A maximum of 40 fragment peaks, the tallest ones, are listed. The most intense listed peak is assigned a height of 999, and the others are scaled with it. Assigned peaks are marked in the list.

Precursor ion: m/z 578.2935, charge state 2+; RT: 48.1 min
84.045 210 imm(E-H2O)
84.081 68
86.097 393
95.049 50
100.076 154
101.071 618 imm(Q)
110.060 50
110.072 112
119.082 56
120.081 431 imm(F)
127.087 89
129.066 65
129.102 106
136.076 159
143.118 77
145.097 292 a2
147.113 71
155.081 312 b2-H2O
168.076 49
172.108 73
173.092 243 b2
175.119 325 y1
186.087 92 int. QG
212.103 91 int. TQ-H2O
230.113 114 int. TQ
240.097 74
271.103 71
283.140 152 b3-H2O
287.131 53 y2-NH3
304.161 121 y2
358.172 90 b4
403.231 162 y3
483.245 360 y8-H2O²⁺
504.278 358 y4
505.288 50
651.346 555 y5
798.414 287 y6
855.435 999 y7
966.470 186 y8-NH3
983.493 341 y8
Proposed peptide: ATQGFFTVER (confidence 99%)
PTMs: none
Elemental formula: C52H78N14O16
Theoretical neutral mass: 1154.5720 Da
Precursor mass error: +0.4 ppm
Explained intensity: 78%
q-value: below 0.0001
Source protein: Chaperone protein DnaJ (dnaJ, A1B4F0)
Organism: Paracoccus denitrificans
Stretches of unproven order: A1-T2

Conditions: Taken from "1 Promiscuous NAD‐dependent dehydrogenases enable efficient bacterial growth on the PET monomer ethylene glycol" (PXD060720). Species: Paracoccus denitrificans SD1. Sample conditions: material: cells. The proteins had been digested by trypsin. The spectra come from Orbitrap Exploris 480, and fragmentation was by HCD.